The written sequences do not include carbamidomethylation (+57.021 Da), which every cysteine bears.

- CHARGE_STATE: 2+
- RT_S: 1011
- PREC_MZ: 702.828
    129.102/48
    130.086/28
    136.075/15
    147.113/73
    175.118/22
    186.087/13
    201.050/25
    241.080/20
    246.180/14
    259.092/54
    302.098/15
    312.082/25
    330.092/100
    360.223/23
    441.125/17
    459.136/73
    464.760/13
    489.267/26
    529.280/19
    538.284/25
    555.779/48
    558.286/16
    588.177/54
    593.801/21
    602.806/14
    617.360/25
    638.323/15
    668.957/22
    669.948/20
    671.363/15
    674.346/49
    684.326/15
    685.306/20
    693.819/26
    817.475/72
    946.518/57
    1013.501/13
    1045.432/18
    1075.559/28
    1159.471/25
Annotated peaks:
147.11,y(1) +K
246.18,y(2) +V
360.22,y(3) +N
489.27,y(4) +E
617.36,y(5) +K
817.48,y(7) +LS
946.52,y(8) +E
1075.56,y(9) +E
538.28,y(9)^2+
602.81,y(10)^2+ +E
201.05,b(2) +[Formyl]-GD
330.09,b(3) +E
459.14,b(4) +E
588.18,b(5) +E
1045.43,b(9)
1159.47,b(10) +N
129.10,y(1)-H2O
130.09,y(1)-NH3
464.76,y(8)-H2O^2+
529.28,y(9)-H2O^2+
593.80,y(10)-H2O^2+
312.08,b(3)-H2O
441.13,b(4)-H2O
302.10,a(3)
693.82,prec-H2O^2+
241.08,int(EE-H2O)
259.09,int(EE)
Potential peptides: {"[Formyl]-GDEEELSKENVK": "90%"}
PTMs: formylation on the N-terminus
Theoretical neutral mass: 1403.6416 Da
Share of listed intensity explained: 77%
Backbone bonds with an ion: 9 of 11
Neutral mass: 1403.641 Da
Order not shown by the fragments: G1-D2, L6-S7

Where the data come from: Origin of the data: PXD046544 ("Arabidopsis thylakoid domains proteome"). Biological source: Arabidopsis thaliana. The study maps the protein composition of thylakoid membrane domains (grana, grana margins or connecting domain, curvature, stroma lamellae) in Arabidopsis. Thylakoids were fractionated by digitonin solubilisation and differential centrifugation, and fractions were analysed by shotgun proteomics. The two runs here are a grana and a stroma lamellae fraction. Conditions of this sample: strain: Col-0; genotype: wild type; material: thylakoid grana fraction. Digestion of the proteins employed trypsin. Mass spectrometer: Q Exactive. Fragmentation method: HCD.